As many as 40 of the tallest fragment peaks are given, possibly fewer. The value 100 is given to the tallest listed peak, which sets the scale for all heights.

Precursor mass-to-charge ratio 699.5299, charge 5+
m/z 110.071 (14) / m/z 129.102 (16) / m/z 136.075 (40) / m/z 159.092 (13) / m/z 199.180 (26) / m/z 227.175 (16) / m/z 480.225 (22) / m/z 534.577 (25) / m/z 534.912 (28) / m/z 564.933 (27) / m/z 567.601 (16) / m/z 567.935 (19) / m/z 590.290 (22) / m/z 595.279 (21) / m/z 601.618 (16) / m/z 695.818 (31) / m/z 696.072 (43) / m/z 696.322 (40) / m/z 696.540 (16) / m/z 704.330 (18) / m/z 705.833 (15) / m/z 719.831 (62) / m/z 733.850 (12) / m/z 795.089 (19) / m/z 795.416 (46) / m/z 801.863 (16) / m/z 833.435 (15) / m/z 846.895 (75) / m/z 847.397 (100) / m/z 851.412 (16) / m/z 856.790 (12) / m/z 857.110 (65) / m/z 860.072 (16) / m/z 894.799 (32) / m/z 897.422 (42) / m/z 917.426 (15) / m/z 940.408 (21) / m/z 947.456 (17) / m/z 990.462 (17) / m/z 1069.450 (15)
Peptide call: GVNRHESHPETGHYVTPEQMEEEVRMMKR
Confidence: 60%
Not ruled out: something else (40%)
Observed mass: 3492.613 Da
Interpreted peaks: 110.071 -> H immonium, 129.102 -> a2, 136.075 -> Y immonium, 480.225 -> b13+++, 534.577 -> b14+++, 534.912 -> b14+++ isotope, 564.933 -> y13+++, 567.601 -> b15+++, 567.935 -> b15+++ isotope, 719.831 -> b13++, 733.850 -> y11++, 846.895 -> y13++, 847.397 -> y13++ isotope, 897.422 -> y14++, 917.426 -> b8

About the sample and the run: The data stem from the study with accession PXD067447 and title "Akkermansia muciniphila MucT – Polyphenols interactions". Species of origin: Akkermansia muciniphila ATCC BAA-835. Recorded for this sample: strain: MucT (ATCC BAA-835); material: cells; medium: basal medium; treatment: vehicle control; time: 12 h. Protease for the digest: trypsin. Run on Orbitrap Exploris 480, fragmented with HCD.